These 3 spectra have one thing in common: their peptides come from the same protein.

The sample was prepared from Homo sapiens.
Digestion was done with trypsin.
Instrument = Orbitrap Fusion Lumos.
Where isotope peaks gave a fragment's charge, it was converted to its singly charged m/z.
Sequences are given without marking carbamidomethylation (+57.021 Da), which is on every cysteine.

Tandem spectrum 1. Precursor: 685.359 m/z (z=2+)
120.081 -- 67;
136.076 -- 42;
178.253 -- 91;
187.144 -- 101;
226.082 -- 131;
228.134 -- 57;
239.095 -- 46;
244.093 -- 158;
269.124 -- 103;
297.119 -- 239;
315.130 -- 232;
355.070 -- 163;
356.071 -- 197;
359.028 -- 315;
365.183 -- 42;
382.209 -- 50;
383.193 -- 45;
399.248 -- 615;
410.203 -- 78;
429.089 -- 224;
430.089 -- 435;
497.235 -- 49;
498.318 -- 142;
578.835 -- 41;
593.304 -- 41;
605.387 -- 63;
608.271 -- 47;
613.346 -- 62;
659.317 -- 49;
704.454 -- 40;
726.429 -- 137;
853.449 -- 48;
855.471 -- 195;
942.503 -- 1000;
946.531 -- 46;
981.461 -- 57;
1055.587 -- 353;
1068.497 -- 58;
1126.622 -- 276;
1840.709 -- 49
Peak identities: 120.081: imm. F, 226.082: b2-H2O, 244.093: b2, 297.119: b3-H2O, 315.130: b3, 399.248: y3, 410.203: b4-H2O, 497.235: b5-H2O, 498.318: y4, 613.346: y5, 726.429: y6, 855.471: y7, 942.503: y8, 1055.587: y9, 1126.622: y10
Proposed sequence: ENALSELDVPFK[Label:13C(6)15N(2)] (prob. 99%)

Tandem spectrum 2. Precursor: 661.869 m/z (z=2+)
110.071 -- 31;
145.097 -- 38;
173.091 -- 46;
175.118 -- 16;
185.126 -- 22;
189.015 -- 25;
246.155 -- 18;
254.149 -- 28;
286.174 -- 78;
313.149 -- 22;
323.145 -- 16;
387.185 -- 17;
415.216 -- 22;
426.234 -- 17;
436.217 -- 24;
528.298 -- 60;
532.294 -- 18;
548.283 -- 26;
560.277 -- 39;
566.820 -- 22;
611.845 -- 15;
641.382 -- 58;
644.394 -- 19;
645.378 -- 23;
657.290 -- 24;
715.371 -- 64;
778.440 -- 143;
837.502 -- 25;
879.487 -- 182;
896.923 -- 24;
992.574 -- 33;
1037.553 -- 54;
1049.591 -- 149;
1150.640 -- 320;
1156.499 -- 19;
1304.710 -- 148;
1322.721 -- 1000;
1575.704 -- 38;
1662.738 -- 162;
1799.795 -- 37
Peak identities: 110.071: imm. H, 145.097: a2, 173.091: b2, 185.126: y1, 286.174: y2, 313.149: b4-H2O, 415.216: y3, 426.234: b5-H2O, 528.298: y4, 566.820: y10-H2O++, 641.382: y5, 778.440: y6, 879.487: y7, 992.574: y8, 1037.553: b10, 1049.591: y9, 1150.640: y10, 1322.721: parent
Proposed sequence: TATGLTHIIETR[Label:13C(6)15N(4)] (prob. 99%)

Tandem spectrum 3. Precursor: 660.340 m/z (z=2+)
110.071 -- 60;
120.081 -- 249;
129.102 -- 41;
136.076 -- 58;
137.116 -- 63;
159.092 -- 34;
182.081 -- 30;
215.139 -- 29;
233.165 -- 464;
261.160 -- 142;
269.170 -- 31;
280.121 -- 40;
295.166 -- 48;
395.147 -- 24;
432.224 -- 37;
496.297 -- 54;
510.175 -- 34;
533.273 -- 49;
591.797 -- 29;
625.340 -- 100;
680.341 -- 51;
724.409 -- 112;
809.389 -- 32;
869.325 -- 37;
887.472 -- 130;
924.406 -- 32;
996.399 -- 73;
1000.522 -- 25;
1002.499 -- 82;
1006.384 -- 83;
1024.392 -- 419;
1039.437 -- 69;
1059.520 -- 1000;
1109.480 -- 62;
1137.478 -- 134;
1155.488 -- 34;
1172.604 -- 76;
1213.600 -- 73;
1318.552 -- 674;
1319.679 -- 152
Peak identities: 120.081: imm. F, 136.076: imm. Y, 137.116: y1-H2O, 233.165: a2, 261.160: b2, 269.170: y2, 496.297: y4, 625.340: y5, 724.409: y6, 887.472: y7, 1002.499: y8, 1059.520: y9, 1172.604: y10, 1319.679: parent
Proposed sequence: FLGDYVENLNK[Label:13C(6)15N(2)] (prob. 99%)

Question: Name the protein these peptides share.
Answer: Intermembrane lipid transfer protein VPS13C (VPS13C, Q709C8).